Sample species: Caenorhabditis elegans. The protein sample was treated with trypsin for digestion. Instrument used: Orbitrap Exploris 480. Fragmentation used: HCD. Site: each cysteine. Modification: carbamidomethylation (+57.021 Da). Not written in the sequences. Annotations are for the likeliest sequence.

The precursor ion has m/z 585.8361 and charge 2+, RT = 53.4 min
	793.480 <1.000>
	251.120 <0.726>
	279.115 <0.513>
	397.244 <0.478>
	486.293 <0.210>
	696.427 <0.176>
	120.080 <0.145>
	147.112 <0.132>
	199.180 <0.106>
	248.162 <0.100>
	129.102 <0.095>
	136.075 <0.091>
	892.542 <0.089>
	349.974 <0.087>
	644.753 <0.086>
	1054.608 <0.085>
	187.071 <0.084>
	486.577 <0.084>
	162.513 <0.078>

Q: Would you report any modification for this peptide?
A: Nope.

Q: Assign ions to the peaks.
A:
| m/z | ion |
|---|---|
| 147.112 | y1 |
| 486.293 | y4 |
| 696.427 | y6 |
| 793.480 | y7 |
| 397.244 | y7(2+) |
| 892.542 | y8 |
| 279.115 | b2 |
| 129.102 | y1-H2O |
| 251.120 | a2 |
| 120.080 | immonium F |

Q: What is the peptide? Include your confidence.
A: MFVPPLPIEK
Match probability: 0.99
Also possible: none in contention

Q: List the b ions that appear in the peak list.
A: b2.

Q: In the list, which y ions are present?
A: y1, y4, y6, y7 and y8.

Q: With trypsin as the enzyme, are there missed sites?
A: Zero missed sites.

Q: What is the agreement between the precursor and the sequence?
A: Expected m/z 585.8332; deviation +4.9 ppm.